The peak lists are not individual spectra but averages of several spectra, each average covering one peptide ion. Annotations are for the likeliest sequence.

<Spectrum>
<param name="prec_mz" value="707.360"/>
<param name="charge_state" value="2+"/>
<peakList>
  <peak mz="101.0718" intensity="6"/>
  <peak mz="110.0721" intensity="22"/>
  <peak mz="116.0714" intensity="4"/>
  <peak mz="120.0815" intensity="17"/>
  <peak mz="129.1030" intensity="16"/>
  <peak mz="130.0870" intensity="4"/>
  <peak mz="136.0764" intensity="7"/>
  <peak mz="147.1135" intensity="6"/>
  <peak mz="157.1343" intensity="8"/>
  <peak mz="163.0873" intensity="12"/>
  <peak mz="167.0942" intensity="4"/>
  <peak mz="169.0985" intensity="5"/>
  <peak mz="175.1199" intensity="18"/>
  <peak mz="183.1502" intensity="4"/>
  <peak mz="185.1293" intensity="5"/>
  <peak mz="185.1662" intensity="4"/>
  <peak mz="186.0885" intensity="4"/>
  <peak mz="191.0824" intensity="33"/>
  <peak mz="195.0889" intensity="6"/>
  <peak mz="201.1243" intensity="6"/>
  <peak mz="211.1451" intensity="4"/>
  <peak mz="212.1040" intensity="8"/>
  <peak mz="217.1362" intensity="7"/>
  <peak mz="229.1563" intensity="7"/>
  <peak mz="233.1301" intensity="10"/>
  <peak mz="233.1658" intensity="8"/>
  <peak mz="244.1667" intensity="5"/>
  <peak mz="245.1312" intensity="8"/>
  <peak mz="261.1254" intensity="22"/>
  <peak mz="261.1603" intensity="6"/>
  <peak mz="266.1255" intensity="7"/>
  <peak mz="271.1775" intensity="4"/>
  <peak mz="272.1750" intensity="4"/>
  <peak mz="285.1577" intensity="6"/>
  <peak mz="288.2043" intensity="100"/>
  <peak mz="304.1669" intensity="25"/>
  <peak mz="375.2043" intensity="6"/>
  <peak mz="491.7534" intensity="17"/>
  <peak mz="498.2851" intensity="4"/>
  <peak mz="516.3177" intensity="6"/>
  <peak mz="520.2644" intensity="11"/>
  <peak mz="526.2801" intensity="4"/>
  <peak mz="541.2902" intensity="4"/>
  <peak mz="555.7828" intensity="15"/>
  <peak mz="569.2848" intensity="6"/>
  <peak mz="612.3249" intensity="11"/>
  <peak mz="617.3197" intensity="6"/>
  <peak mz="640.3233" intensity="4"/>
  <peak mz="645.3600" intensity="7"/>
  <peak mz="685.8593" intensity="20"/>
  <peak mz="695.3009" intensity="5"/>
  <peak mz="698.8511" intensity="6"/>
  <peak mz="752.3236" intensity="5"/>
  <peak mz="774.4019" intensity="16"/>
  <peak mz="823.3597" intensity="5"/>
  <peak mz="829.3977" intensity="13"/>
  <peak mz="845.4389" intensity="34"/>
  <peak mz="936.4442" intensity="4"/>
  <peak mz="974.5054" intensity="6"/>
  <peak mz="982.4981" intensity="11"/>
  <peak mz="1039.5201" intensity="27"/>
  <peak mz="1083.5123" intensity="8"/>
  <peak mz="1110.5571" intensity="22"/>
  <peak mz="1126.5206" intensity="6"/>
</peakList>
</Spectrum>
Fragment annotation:
imm. H 110.0721
imm. F 120.0815
internal-LA-CO 157.1343
a1 163.0873
internal-GH-CO 167.0942
y1 175.1199
internal-LA 185.1293
b1 191.0824
internal-GH 195.0889
internal-AGH 266.1255
y2-NH3 271.1775
y2 288.2043
b2 304.1669
b3 375.2043
y8 2+ 491.7534
y4 516.3177
y9 2+ 520.2644
a5 541.2902
y10 2+ 555.7828
b5 569.2848
y11 2+ 612.3249
b6 640.3233
y5 645.3600
precursor-NH3 2+ 698.8511
y6 774.4019
y7 845.4389
y8 982.4981
y9 1039.5201
y10 1110.5571
b10 1126.5206
Match: [+43.0058]-FLAGHAEELDLR (99%)
Chemical formula: C62H96N18O20; Calculated mass: 1412.7048 Da; Intensity explained: 66%; Cleavages seen: 10 of 11; Taxon: Escherichia coli; Order taken from the database: L9-D10

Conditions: Sample organism: Escherichia coli. The fragments were produced by HCD.